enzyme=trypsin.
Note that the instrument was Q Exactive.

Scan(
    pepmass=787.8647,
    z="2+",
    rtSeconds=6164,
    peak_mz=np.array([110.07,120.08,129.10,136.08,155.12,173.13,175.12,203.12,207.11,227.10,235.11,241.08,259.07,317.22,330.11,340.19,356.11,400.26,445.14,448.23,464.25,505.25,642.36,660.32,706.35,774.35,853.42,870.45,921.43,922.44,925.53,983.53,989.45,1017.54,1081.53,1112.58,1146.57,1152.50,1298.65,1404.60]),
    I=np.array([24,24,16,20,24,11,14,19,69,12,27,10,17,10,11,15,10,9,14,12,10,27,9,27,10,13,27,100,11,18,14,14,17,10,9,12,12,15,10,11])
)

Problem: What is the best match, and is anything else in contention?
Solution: EM(ox)ADELPLPDC(cam)LR - 99%

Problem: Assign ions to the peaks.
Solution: y1 = 175.12; b2-H2O = 259.07; b3-H2O = 330.11; internal ELP = 340.19; b4-H2O = 445.14; y3 = 448.23; y5 = 660.32; y7-NH3 = 853.42; y7 = 870.45; y8 = 983.53; y9 = 1112.58; y11 = 1298.65